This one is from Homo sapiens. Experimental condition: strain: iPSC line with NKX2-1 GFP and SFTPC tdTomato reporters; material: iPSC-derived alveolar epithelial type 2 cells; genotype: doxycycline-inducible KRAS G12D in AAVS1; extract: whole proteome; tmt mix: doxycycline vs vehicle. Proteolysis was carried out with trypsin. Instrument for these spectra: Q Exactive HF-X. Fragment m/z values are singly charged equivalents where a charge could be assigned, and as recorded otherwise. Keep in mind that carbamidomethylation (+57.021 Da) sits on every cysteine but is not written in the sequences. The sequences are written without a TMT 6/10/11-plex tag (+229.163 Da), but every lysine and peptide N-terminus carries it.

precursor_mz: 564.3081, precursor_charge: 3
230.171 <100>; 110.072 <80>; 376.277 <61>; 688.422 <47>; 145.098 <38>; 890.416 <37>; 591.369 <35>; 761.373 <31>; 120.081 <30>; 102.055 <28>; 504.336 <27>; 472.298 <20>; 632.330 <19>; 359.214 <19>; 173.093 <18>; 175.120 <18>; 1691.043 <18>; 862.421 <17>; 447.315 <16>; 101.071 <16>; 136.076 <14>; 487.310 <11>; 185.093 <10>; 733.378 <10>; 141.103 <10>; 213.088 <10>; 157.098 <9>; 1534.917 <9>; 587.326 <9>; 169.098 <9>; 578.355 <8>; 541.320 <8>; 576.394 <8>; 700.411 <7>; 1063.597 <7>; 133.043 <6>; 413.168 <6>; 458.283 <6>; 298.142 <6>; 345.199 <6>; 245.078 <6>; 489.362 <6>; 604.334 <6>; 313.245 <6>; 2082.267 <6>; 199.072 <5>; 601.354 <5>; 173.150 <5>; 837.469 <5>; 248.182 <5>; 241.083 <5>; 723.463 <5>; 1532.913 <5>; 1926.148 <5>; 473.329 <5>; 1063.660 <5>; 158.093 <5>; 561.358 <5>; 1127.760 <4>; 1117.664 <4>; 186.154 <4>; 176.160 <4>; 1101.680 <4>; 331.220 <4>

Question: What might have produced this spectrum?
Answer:
1. ELCEELPSQK (confident)

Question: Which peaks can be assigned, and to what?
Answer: 101.071 is immonium Q | 102.055 is immonium E | 133.043 is immonium C(cam) | 230.171 is intact tag | 331.220 is a1 | 359.214 is b1 | 376.277 is y1 | 472.298 is b2 | 487.310 is y2-NH3 | 504.336 is y2 | 591.369 is y3 | 604.334 is a3 | 632.330 is b3 | 688.422 is y4 | 733.378 is a4 | 761.373 is b4 | 862.421 is a5 | 890.416 is b5